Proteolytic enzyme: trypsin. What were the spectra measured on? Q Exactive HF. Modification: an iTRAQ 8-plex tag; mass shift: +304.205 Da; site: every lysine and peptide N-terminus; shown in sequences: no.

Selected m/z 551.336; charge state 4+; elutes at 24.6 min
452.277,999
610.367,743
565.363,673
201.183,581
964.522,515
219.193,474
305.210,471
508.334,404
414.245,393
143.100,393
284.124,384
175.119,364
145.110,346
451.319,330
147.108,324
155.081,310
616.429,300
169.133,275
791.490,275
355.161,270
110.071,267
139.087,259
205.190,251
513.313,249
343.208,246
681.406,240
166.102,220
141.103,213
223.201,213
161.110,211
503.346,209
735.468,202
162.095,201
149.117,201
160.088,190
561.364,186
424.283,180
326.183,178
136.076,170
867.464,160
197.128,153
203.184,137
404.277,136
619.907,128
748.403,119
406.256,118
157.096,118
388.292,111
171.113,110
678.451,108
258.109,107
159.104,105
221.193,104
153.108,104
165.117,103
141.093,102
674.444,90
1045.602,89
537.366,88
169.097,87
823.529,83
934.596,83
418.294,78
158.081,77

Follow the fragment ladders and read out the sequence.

The precursor's neutral mass is 2201.315 Da, given m/z 551.336 and charge 4+.

The y ions, taken from the C-terminus, build up from water plus a proton (19.018):
y1 175.119: +156.101 = R
y3 343.208: +168.089 = maybe A + P; order not shown
y4 414.245: +71.037 = A
y5 513.313: +99.068 = V
y6 610.367: +97.054 = P
y7 681.406: +71.039 = A
y9 867.464: +186.058 = maybe A + D, or E + G; order not shown
y10 964.522: +97.058 = P
From: last y ion; to: whole peptide (MH+); difference: 1237.80 = an unread stretch

The b ions, taken from the N-terminus, build up from a proton (1.007):
b1 452.277: +451.270 = F with the terminal +304.21
b2 565.363: +113.086 = L/I
b3 678.451: +113.088 = L/I
b4 735.468: +57.017 = G

b 735.468 plus y 964.522 differs from the neutral mass plus two protons by 503.34 = maybe A + K(+304.21); order not shown

Sequence with mass gaps: FLLG{503.34}P{186.058}APVA{168.089}R. L is written for L/I.

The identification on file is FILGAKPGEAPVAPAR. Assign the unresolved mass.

The gap of 503.34 is AK[+304.2054], calculated 503.337.
The gap of 186.058 is GE, calculated 186.064.
The gap of 168.089 is PA, calculated 168.090.
Whole peptide: calculated 2201.315 Da, measured 2201.315.

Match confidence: 0.99
What each peak is: {"y1": 175.119, "y3": 343.208, "y4": 414.245, "y5": 513.313, "y6": 610.367, "y7": 681.406, "y9": 867.464, "y10": 964.522, "b1": 452.277, "b2": 565.363, "b3": 678.451, "b4": 735.468, "b6 2+": 619.907, "y3-NH3": 326.183, "a1": 424.283, "a2": 537.366, "internal GEA": 258.109, "internal PGE": 284.124, "internal PGEA": 355.161, "internal GAK": 561.364, "whole tag": 305.210}